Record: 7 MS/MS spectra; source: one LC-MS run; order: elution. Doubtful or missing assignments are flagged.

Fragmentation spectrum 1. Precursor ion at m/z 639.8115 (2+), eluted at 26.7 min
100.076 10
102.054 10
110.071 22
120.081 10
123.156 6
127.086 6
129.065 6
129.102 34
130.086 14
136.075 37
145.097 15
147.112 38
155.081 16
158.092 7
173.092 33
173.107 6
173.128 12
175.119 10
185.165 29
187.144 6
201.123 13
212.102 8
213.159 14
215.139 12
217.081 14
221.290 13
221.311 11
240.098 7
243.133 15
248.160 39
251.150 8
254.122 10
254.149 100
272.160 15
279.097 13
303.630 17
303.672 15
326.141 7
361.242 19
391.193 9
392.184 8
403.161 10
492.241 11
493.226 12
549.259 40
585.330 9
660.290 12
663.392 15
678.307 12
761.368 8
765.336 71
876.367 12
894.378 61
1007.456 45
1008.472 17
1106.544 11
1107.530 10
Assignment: ATVLESEGTRES 0.99
Assigned peaks:
- 102.054: imm. E
- 145.097: a2
- 155.081: b2-H2O
- 173.092: b2
- 173.128: internal-TV-CO
- 185.165: internal-VL-CO
- 201.123: internal-TV
- 213.159: internal-VL
- 215.139: internal-LE-CO
- 217.081: y2-H2O
- 243.133: internal-LE
- 254.149: b3-H2O
- 272.160: b3
- 391.193: y3
- 492.241: y4
- 549.259: y5
- 660.290: y6-H2O
- 678.307: y6
- 765.336: y7
- 876.367: y8-H2O
- 894.378: y8
- 1007.456: y9

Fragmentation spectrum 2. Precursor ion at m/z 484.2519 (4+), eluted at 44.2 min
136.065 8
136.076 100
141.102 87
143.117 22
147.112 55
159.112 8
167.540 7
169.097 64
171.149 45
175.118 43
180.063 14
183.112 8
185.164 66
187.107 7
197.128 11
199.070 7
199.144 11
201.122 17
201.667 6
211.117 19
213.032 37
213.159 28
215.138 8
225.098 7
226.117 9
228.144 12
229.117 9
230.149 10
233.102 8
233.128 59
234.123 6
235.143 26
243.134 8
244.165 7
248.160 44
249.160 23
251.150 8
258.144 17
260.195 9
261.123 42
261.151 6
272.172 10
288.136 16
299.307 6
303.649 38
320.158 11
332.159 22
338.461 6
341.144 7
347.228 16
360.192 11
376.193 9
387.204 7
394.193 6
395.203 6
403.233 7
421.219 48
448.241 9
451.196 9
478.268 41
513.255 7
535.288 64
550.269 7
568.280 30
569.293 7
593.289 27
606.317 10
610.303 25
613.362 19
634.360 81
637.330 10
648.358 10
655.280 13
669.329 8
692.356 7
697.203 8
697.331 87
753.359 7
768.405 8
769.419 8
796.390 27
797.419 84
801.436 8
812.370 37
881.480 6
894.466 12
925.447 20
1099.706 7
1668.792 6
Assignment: ARPQDEVLVIDSPHNSR picked at isotope +1 0.99
Assigned peaks:
- 175.118: y1
- 211.117: b2-NH3
- 228.144: b2
- 376.193: y3
- 513.255: y4
- 550.269: b5-H2O
- 568.280: b5
- 569.293: y10++
- 593.289: y5-NH3
- 610.303: y5
- 669.329: a6
- 697.331: b6
- 796.390: b7
- 812.370: y7
- 925.447: y8

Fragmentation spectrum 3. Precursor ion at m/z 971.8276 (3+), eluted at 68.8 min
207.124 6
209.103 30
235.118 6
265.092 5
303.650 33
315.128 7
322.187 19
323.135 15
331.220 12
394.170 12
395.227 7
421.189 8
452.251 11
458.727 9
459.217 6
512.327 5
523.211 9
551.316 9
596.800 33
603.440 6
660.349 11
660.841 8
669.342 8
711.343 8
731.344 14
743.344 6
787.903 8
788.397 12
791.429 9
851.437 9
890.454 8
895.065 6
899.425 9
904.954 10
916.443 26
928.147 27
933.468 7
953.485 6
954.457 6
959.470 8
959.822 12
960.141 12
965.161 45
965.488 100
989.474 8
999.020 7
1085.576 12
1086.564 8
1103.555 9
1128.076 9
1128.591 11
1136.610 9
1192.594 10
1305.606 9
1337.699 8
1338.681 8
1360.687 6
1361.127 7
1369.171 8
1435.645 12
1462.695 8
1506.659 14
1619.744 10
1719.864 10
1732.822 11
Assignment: EPNAEVPRPIPHIGPDYIPTEEERR picked at isotope +2 0.90
Assigned peaks:
- 207.124: internal-PH-CO
- 235.118: internal-PH
- 315.128: internal-NAE
- 323.135: b3-H2O
- 331.220: y2
- 394.170: b4-H2O
- 458.727: y7++
- 523.211: b5-H2O
- 596.800: y9++
- 660.349: b12-H2O++
- 660.841: b12-NH3++
- 669.342: b12++
- 731.344: y12++
- 787.903: y13++
- 851.437: b16-H2O++
- 899.425: y7-NH3
- 904.954: y15++
- 916.443: y7
- 928.147: y24+++
- 933.468: b17-NH3++
- 965.161: p-H2O+++
- 965.488: p-NH3+++
- 1085.576: b10-H2O
- 1086.564: b10-NH3
- 1128.076: y19-NH3++
- 1136.610: y19++
- 1192.594: y9
- 1337.699: b12
- 1360.687: b24-NH3++
- 1369.171: b24++
- 1719.864: b16

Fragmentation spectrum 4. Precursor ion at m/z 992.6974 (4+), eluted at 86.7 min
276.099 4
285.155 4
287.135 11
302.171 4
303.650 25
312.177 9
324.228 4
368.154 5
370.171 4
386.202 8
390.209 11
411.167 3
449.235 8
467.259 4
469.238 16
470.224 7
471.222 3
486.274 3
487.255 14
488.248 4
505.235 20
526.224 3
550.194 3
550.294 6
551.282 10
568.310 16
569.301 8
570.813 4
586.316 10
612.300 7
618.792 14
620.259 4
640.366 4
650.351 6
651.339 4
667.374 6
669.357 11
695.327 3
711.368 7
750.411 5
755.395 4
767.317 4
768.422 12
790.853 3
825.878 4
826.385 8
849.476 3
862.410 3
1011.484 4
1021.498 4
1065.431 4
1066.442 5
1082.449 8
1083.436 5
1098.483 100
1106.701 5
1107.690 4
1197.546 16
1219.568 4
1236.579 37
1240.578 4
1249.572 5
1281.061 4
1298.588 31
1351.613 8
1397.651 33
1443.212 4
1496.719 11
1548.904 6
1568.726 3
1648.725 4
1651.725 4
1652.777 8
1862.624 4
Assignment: GSMYMQQQQPLLSTQDFNM[+15.9949]AADIDPQNADVYHHR picked at isotope +2 0.85; anything else 0.15
Assigned peaks:
- 276.099: b3
- 312.177: y2
- 449.235: y3
- 612.300: y4
- 618.792: y10++
- 711.368: y5
- 825.878: y14++
- 826.385: y6
- 1011.484: y8
- 1065.431: b9-NH3
- 1066.442: b9-NH3 13C
- 1082.449: b9
- 1219.568: y10-NH3
- 1236.579: y10
- 1281.061: y22++
- 1351.613: y11

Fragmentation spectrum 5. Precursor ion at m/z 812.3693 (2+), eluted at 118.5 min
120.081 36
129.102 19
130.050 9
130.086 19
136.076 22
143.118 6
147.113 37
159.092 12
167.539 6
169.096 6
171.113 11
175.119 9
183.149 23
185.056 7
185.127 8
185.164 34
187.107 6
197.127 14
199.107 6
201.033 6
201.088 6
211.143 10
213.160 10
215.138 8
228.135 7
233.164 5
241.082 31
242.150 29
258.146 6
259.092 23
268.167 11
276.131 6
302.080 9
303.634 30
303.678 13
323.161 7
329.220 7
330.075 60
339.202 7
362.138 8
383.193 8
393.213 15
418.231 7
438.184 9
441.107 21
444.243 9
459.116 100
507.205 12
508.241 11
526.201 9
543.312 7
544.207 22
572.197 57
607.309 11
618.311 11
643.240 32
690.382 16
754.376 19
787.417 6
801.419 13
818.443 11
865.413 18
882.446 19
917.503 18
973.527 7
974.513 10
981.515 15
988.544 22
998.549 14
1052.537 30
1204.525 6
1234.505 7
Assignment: C[+39.9949]GEEIAVQFVDM[+15.9949]VK 0.75; anything else 0.25
Assigned peaks:
- 120.081: imm. F
- 129.102: y1-H2O
- 130.086: y1-NH3
- 143.118: internal-AV-CO
- 147.113: y1
- 171.113: internal-AV
- 185.127: internal-IA
- 201.033: b2
- 228.135: internal-VQ
- 241.082: internal-EE-H2O
- 259.092: internal-EE
- 276.131: internal-QF
- 302.080: a3
- 329.220: y3-CH4SO
- 330.075: b3
- 362.138: internal-VDM[+15.9949]
- 393.213: y3
- 441.107: b4-H2O
- 444.243: y4-CH4SO
- 459.116: b4
- 508.241: y4
- 543.312: y5-CH4SO
- 544.207: a5
- 572.197: b5
- 607.309: y5
- 643.240: b6
- 690.382: y6-CH4SO
- 754.376: y6
- 865.413: y7-NH3
- 882.446: y7
- 917.503: y8-CH4SO
- 981.515: y8
- 988.544: y9-CH4SO
- 1052.537: y9

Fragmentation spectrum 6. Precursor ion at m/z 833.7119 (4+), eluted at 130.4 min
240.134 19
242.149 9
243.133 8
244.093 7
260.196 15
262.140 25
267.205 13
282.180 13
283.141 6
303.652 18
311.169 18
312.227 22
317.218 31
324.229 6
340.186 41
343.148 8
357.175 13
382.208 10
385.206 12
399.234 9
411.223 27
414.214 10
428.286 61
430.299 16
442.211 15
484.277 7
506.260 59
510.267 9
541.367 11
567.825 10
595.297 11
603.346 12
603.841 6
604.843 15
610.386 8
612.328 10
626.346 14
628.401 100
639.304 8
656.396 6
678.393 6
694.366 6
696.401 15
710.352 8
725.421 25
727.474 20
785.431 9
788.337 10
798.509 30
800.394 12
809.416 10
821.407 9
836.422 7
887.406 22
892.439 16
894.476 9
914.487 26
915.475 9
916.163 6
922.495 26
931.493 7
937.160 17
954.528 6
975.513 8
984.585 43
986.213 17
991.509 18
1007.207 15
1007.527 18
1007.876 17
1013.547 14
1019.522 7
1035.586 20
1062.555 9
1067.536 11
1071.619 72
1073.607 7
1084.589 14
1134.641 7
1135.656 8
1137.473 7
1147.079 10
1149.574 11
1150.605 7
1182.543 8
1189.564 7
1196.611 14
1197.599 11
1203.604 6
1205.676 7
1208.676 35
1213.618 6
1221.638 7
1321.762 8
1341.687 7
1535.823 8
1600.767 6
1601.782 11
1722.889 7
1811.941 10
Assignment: VVLPIEAPIRMM[+15.9949]ITSQDVLHSWAVPTLGLK picked at isotope +1 0.45; VVLPIEAPIRM[+15.9949]MITSQDVLHSWAVPTLGLK picked at isotope +1 0.45
The site of the modification is ambiguous.
Assigned peaks for the first candidate:
- 260.196: y2
- 282.180: internal-API
- 312.227: b3
- 317.218: y3
- 324.229: internal-LPI
- 340.186: internal-PIE
- 411.223: internal-PIEA
- 430.299: y4
- 604.843: y11++
- 610.386: y6-H2O
- 628.401: y6
- 727.474: y7
- 798.509: y8
- 937.160: y25+++
- 984.585: y9
- 1007.207: y27+++
- 1071.619: y10
- 1208.676: y11
- 1321.762: y12

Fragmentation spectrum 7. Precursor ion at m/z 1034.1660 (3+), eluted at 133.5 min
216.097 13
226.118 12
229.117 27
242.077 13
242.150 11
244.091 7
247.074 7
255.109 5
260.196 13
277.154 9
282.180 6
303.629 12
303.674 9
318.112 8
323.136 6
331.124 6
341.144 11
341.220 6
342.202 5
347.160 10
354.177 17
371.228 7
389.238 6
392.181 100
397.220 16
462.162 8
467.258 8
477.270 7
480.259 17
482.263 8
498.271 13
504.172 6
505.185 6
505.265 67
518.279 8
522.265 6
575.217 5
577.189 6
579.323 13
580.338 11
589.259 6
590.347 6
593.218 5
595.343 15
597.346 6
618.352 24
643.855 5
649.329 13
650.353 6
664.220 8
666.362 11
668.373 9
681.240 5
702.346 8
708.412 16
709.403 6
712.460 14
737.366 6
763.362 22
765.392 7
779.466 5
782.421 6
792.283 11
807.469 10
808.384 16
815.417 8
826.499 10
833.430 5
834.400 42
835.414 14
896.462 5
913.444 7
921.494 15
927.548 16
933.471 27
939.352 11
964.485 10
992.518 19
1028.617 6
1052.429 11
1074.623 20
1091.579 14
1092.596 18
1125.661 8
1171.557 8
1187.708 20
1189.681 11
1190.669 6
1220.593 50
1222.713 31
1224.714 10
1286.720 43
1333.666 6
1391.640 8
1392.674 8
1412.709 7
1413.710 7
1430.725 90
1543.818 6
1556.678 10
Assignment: DLYLISQMDSDQFIPIWTVANMEEIK picked at isotope +1 0.75; DLYLISQMDSDQ[+0.9840]FIPIWTVANMEEIK 0.20
Either deamidation, or the instrument picked a heavier isotope.
Assigned peaks for the first candidate:
- 216.097: internal-SQ
- 229.117: b2
- 244.091: internal-DQ
- 247.074: internal-MD
- 260.196: y2
- 277.154: internal-LY
- 331.124: internal-SDQ
- 371.228: y3-H2O
- 389.238: y3
- 392.181: b3
- 397.220: internal-PIW
- 462.162: internal-SQMD
- 477.270: a4
- 498.271: internal-PIWT
- 504.172: internal-NMEE
- 505.265: b4
- 518.279: y4
- 618.352: b5
- 649.329: y5
- 668.373: internal-PIWTVA
- 763.362: y6
- 815.417: b7-H2O
- 833.430: b7
- 834.400: y7
- 933.471: y8
- 964.485: b8
- 1220.593: y10
- 1333.666: y11
- 1412.709: y12-H2O
- 1413.710: y12-NH3
- 1430.725: y12
- 1543.818: y13
- 1556.678: b13

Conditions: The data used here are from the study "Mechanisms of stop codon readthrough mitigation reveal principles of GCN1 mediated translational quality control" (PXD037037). The study's record names Caenorhabditis elegans and Homo sapiens. Peptides were produced with trypsin as the protease. Instrument = Q Exactive HF; fragmentation = HCD.